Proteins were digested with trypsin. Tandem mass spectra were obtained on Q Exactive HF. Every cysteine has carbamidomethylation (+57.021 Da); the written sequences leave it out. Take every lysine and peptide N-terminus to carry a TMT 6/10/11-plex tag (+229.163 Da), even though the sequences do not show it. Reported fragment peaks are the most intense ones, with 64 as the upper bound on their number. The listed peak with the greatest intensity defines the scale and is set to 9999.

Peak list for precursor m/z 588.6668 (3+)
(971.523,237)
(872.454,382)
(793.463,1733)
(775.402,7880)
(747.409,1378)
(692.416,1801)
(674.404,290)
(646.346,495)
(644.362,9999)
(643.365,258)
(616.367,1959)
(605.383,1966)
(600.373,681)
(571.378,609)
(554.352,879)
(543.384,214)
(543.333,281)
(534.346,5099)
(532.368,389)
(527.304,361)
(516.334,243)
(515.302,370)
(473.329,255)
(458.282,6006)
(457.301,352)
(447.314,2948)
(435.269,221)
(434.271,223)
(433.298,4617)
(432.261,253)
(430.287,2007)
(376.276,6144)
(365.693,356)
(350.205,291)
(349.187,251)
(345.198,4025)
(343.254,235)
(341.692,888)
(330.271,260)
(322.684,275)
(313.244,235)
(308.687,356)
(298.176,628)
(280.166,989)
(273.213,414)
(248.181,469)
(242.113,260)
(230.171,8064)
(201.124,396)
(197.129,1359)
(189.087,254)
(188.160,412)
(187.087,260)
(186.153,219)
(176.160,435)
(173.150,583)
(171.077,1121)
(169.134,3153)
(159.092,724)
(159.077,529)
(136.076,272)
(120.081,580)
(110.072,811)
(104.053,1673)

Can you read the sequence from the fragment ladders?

The 3+ precursor at m/z 588.6668 corresponds to a neutral mass of 1762.979 Da.

Starting from water plus a proton (19.018), the y series reads from the C-terminus:
y1 376.276: +357.258 = K(+229.16)
y2 447.314: +71.038 = A
y3 534.346: +87.032 = S
y4 605.383: +71.037 = A
y5 692.416: +87.033 = S
y6 793.463: +101.047 = T
From the last y ion to the intact peptide (MH+): 970.52 = an unread stretch

b ladder as read from the N-terminus, with a proton (1.007) as the base:
b1 345.198: +344.191 = D with the terminal +229.16
b2 458.282: +113.084 = L/I
b3 644.362: +186.080 = W
b4 775.402: +131.040 = M
b5 872.454: +97.052 = P
b6 971.523: +99.069 = V

matched_peptide = DIWMPVTSASAK; calculated_mass = 1762.969 Da. These steps cannot tell L from I.

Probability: 99%
What each peak is:
376.276	y1
447.314	y2
534.346	y3
605.383	y4
692.416	y5
793.463	y6
345.198	b1
458.282	b2
644.362	b3
775.402	b4
872.454	b5
971.523	b6
516.334	y3-18
674.404	y5-18
430.287	a2
616.367	a3
747.409	a4
159.077	int SA
169.134	int PV-28
171.077	int TS-18
189.087	int TS
197.129	int PV
201.124	int VT
280.166	int PVT-18
298.176	int PVT
104.053	Imm-M
159.092	Imm-W
230.171	cleaved tag